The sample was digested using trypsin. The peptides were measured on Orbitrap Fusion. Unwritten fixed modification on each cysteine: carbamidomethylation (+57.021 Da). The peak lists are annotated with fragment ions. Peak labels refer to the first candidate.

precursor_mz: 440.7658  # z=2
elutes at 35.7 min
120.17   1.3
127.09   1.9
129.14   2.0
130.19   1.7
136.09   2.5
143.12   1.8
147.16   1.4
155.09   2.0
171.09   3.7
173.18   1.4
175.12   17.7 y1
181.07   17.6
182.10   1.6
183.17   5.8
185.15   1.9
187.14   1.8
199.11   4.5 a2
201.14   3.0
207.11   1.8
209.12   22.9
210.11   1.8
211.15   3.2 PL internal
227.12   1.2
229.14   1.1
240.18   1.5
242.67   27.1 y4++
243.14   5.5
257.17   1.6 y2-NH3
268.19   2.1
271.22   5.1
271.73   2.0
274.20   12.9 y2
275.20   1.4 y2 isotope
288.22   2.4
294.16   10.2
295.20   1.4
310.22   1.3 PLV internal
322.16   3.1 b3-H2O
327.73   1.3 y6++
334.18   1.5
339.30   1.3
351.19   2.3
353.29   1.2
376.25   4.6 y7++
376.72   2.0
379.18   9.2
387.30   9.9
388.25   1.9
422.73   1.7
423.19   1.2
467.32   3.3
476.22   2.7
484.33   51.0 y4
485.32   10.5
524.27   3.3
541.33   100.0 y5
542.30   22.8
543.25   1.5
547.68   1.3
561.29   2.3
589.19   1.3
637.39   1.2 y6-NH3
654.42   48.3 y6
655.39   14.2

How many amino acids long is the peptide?
A total of 8 residues.

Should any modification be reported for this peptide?
Modifications to report: none.

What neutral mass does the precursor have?
Using (m/z − 1.00728) × 2, the mass is 879.517 Da.

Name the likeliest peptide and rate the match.
EPLGPLVR
Certainty: high, 98%
Could also be: nothing close